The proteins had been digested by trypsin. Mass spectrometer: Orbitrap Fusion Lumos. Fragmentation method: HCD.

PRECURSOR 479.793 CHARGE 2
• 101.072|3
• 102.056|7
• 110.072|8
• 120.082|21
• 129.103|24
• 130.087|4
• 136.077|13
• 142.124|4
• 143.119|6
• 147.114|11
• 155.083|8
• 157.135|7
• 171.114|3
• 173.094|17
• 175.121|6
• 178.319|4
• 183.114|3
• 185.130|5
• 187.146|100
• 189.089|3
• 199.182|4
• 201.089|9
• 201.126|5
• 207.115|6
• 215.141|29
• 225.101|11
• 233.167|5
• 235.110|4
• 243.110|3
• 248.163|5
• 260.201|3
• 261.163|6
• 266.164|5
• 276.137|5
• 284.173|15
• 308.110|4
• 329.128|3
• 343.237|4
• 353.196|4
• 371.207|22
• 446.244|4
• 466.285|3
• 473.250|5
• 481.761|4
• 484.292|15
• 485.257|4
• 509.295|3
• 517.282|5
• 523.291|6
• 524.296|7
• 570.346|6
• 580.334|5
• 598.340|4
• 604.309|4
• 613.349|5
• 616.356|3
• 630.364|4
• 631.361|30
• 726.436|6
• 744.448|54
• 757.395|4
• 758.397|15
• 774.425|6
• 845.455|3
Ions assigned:
ion	m/z
y1	147.114
y2	284.173
y3	371.207
y4	484.292
y5	631.361
y6	744.448
b2	215.141
y1-H2O	129.103
y1-NH3	130.087
y2-H2O	266.164
y3-H2O	353.196
y4-H2O	466.285
y5-H2O	613.349
y6-H2O	726.436
a2	187.146
int(IS-H2O)	183.114
int(IS)	201.126
int(SH)	225.101
int(IF-CO)	233.167
int(IF)	261.163
int(FISH)	485.257
imm. H	110.072
imm. F	120.082
Rank 1: TIIFISHK (0.99)
Calculated mass: 957.5648 Da
Bond coverage: 6 of 7
Order not shown by the fragments: T1-I2